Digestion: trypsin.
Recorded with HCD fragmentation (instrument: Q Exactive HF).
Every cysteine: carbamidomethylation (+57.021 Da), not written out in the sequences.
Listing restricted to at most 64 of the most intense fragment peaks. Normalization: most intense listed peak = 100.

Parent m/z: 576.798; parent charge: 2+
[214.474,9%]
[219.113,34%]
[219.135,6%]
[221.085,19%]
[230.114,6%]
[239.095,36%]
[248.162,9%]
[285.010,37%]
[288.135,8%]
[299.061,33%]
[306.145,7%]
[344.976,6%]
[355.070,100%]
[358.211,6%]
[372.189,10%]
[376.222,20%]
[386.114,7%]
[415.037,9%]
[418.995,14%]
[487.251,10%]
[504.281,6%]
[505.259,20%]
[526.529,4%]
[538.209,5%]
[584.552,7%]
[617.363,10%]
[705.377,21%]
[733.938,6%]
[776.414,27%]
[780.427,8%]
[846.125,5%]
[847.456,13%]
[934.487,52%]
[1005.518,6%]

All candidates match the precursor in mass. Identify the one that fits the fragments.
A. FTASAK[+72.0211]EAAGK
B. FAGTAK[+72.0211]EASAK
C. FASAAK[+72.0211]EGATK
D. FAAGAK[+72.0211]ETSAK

Choose C, FASAAK[+72.0211]EGATK. Tally of matched b and y ions: 1 for A, 7 for B, 10 for C and 3 for D.

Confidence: 90%
Matched peaks: 219.113 -> b2; 230.114 -> int(ASA); 248.162 -> y2; 288.135 -> b3-H2O; 306.145 -> b3; 358.211 -> y4-H2O; 376.222 -> y4; 487.251 -> y5-H2O; 505.259 -> y5; 705.377 -> y6; 776.414 -> y7; 847.456 -> y8; 934.487 -> y9; 1005.518 -> y10